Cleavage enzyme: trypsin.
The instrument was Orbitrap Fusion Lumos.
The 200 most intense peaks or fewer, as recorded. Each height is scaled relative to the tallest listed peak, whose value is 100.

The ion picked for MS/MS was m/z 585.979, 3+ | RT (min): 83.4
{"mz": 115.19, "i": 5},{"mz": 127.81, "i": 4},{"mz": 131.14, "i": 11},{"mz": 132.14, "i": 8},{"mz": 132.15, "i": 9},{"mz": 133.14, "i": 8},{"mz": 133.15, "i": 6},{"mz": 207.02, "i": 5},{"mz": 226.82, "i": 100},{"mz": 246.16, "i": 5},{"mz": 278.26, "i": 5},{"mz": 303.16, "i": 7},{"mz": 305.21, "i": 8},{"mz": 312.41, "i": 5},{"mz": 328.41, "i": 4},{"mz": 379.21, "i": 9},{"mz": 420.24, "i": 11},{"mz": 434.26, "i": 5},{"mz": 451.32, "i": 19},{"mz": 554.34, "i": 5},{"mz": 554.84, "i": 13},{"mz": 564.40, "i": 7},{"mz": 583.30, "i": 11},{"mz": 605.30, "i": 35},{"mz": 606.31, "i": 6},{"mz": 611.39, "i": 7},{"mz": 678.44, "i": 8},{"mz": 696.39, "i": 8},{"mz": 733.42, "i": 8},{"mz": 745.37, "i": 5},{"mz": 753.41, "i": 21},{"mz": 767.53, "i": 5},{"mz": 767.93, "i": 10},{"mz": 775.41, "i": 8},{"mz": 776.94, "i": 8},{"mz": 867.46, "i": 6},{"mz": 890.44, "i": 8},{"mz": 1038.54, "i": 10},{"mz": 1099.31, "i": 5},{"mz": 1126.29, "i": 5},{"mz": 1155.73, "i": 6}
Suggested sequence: (+304.21)-N(+0.98)YLGIDGIPEFGR (confidence 99%)
Formula: C74[13C]7H123N17[15N]2O24 | Explained intensity: 42% | Backbone bonds with an ion: 9 of 12 | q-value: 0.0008 | Observed mass: 1754.915 Da | Residues whose order the peaks leave open: P9-E10, F11-R13
Marked peaks:
m/z 131.14: reporter
m/z 132.14: reporter
m/z 132.15: reporter
m/z 133.14: reporter
m/z 133.15: reporter
m/z 303.16: y(5)++
m/z 305.21: cleaved tag
m/z 379.21: y(3)
m/z 420.24: b(1)
m/z 583.30: b(2)
m/z 605.30: y(5)
m/z 606.31: y(5) isotope
m/z 696.39: b(3)
m/z 753.41: b(4)
m/z 775.41: y(7)
m/z 890.44: y(8)
m/z 1038.54: b(7)